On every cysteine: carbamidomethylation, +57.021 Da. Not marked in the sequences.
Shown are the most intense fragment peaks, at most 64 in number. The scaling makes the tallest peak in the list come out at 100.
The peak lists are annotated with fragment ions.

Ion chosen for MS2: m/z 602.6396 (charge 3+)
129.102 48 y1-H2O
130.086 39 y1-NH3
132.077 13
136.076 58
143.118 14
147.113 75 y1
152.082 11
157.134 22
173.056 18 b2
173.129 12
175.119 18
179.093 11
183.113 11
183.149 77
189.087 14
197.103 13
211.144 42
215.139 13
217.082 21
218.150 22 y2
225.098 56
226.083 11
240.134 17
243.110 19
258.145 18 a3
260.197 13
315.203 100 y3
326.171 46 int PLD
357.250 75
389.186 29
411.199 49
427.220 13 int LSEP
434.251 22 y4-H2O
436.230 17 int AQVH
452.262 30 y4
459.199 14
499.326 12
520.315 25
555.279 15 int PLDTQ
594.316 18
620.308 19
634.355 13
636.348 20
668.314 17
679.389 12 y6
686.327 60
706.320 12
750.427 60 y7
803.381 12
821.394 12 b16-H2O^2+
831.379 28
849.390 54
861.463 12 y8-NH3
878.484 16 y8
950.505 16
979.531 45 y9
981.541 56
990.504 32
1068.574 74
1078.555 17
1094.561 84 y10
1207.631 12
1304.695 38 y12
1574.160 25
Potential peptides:
#1 N(deam)GLSEPLDTQAQVHPAK (fairly confident)
Modifications: deamidation on N1
Elemental formula: C77H124N22O28
Intensity explained: 39%
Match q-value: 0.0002
Order taken from the database: N1-G2, L3-E5, P6-L7, Q12-V13

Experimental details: The sample was prepared from Schistosoma mansoni. Recorded for this sample: material: esophageal fragment; time: adult, 45 days after mouse infection. Enzyme used for proteolysis: trypsin.